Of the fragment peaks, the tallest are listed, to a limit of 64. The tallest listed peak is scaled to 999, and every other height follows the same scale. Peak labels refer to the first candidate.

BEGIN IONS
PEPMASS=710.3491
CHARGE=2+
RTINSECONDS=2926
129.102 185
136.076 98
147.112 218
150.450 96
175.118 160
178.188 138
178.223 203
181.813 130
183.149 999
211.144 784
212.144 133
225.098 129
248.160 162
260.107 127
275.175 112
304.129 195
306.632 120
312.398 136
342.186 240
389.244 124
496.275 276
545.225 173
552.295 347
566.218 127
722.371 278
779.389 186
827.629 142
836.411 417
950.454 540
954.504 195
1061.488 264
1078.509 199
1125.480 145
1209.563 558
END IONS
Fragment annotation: 147.112 -> y1, 248.160 -> y2, 496.275 -> y4, 722.371 -> y6, 779.389 -> y7, 836.411 -> y8, 950.454 -> y9, 1078.509 -> y10, 1209.563 -> y11, 211.144 -> b2, 342.186 -> b3, 129.102 -> y1-H2O, 1061.488 -> y10-NH3, 183.149 -> a2, 260.107 -> internal-MQ
Sequence: PLMQNGGPETFTK - 99%
Modifications: none
Molecular formula: C62H98N16O20S
Calculated monoisotopic mass: 1418.6864 Da
Precursor error: -1.9 ppm
Organism: Homo sapiens
Measured neutral mass: 1418.684 Da
Stretches of unproven order: P1-L2, P8-E9, T10-F11

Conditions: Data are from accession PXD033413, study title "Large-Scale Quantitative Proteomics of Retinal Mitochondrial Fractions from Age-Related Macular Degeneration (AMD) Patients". Sample: Homo sapiens. The sample: material: retinal pigment epithelium, organelle-enriched fraction; clinical group: no AMD (Minnesota Grading System stage 1). Digestion: trypsin. The peptides were measured on Orbitrap Fusion Lumos.